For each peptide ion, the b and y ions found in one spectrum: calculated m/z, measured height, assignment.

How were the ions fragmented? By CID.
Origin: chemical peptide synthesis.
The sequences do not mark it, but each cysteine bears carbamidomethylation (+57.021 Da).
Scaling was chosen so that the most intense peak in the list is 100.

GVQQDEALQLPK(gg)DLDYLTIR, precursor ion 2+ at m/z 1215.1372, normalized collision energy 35
389.251 3 y3
502.335 4 y4
528.241 1 b5
657.284 1 b6
665.398 17 y5
674.367 1 y10^2+
711.373 2 b12^2+
728.321 3 b7
780.425 6 y6
841.405 8 b8
893.509 9 y7
951.520 4 y15^2+
969.464 8 b9
1008.536 9 y8
1073.063 1 y17^2+
1082.548 28 b10
1128.081 5 b19^2+
1137.092 2 y18^2+
1179.600 1 b11
1250.674 2 y9
1347.727 100 y10
1421.738 3 b12
1460.811 33 y11
1536.765 3 b13
1588.869 12 y12
1649.849 2 b14
1701.953 6 y13
1764.876 5 b15
1772.990 4 y14
1902.033 2 y15
1927.940 2 b16

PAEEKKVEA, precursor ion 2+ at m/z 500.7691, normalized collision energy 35
169.097 18 b2
219.098 2 y2
298.140 14 b3
318.166 5 y3
342.190 4 b6^2+
352.203 2 y6^2+
391.724 5 b7^2+
416.724 12 y7^2+
427.182 23 b4
446.261 16 y4
452.243 36 y8^2+
456.245 100 b8^2+
555.277 11 b5
574.356 23 y5
683.372 6 b6
703.398 24 y6
782.441 17 b7
832.441 31 y7
903.478 13 y8

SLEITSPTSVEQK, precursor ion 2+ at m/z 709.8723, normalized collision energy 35
201.123 2 b2
275.171 4 y2
330.166 26 b3
404.214 17 y3
443.250 22 b4
488.751 1 y9^2+
503.282 5 y4
544.298 31 b5
545.293 10 y10^2+
590.314 8 y5
609.814 34 y11^2+
631.330 28 b6
666.356 1 y12^2+
691.362 30 y6
788.415 92 y7
829.430 5 b8
875.447 92 y8
916.462 3 b9
976.495 100 y9
1015.531 15 b10
1089.579 33 y10
1144.573 7 b11
1218.621 9 y11
1272.632 9 b12

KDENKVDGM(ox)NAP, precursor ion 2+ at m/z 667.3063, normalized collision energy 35
244.129 2 b2
357.693 1 b6^2+
373.172 4 b3
424.203 1 y8^2+
443.717 2 b8^2+
487.215 5 b4
505.208 11 y5
517.235 2 b9^2+
545.745 3 y10^2+
574.256 13 b10^2+
603.259 7 y11^2+
609.775 100 b11^2+
615.310 17 b5
620.234 5 y6
714.378 7 b6
719.303 3 y7
829.405 21 b7
847.398 6 y8
961.441 3 y9
1033.462 7 b9
1090.483 8 y10
1147.505 2 b10
1205.510 4 y11
1218.542 2 b11

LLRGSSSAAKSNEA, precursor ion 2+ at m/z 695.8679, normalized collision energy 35
333.140 3 y3
420.173 7 y4
422.238 1 b9^2+
486.285 5 b10^2+
527.330 2 b5
529.801 17 b11^2+
548.267 23 y5
586.823 43 b12^2+
614.362 1 b6
619.305 11 y6
639.326 2 y13^2+
651.344 57 b13^2+
772.431 19 b8
843.468 100 b9
971.563 99 b10
1058.595 17 b11
1172.638 3 b12

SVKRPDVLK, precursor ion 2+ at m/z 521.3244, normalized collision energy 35
147.113 1 y1
187.108 5 b2
260.197 16 y2
315.203 1 b3
342.195 3 b6^2+
359.265 56 y3
364.227 3 y6^2+
391.730 5 b7^2+
428.274 31 y7^2+
448.272 34 b8^2+
471.304 21 b4
474.292 3 y4
477.808 8 y8^2+
568.357 3 b5
571.345 12 y5
683.383 100 b6
727.446 12 y6
782.452 31 b7
855.541 12 y7
895.536 97 b8

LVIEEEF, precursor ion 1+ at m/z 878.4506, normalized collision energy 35
326.244 1 b3
424.171 2 y3
455.286 7 b4
553.214 8 y4
584.329 25 b5
666.298 23 y5
713.372 100 b6
765.367 1 y6

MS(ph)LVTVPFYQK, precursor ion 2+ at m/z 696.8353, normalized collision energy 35
275.171 1 y2
299.046 2 b2
412.130 2 b3
438.235 2 y3
511.199 14 b4
585.303 4 y4
612.246 4 b5
631.315 1 y10^2+
682.356 100 y5
711.315 3 b6
781.424 15 y6
882.472 38 y7
981.540 6 y8
1094.625 2 y9
1246.558 1 b10